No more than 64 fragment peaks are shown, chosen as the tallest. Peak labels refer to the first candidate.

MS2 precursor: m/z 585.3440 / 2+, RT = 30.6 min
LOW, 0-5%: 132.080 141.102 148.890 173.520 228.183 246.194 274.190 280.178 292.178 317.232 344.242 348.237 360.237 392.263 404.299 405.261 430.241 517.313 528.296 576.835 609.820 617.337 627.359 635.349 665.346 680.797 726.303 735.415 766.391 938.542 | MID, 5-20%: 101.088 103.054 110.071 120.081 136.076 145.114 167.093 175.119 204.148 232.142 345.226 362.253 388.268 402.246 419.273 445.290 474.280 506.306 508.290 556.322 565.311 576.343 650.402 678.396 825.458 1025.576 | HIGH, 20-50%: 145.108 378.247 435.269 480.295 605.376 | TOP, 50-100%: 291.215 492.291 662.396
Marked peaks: y4 = 492.291; y6 = 662.396; y1 = 291.215; a3 = 480.295; cleaved tag = 145.108; y3 = 435.269; y2 = 378.247; y5 = 605.376; b4 = 565.311; y7 = 825.458; b2 = 345.226; b1 = 232.142; b3 = 508.290; b5 = 678.396; imm. Y = 136.076; a1 = 204.148; precursor-H2O^2 = 576.343; a5 = 650.402; y4-H2O = 474.280; a2 = 317.232; y8 = 938.542; precursor-NH3^2 = 576.835; b6 = 735.415; y2-H2O = 360.237; y1-NH3 = 274.190
Match: (+144.10)-SLYGLGGSK(+144.10) (firm, 99%)
PTMs: an iTRAQ 4-plex tag on the N-terminus and an iTRAQ 4-plex tag on K9
Calculated monoisotopic mass: 1168.6696 Da
Precursor mass error: +3.3 ppm
Order taken from the database: none

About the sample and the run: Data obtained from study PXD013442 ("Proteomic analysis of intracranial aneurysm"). Sample source (organism): Homo sapiens. Conditions of this sample: material: brain vessel tissue; groups in itraq mix: control and three intracranial aneurysm subgroups (pooled). Digested with trypsin. Spectra from LTQ Orbitrap, fragmentation method HCD.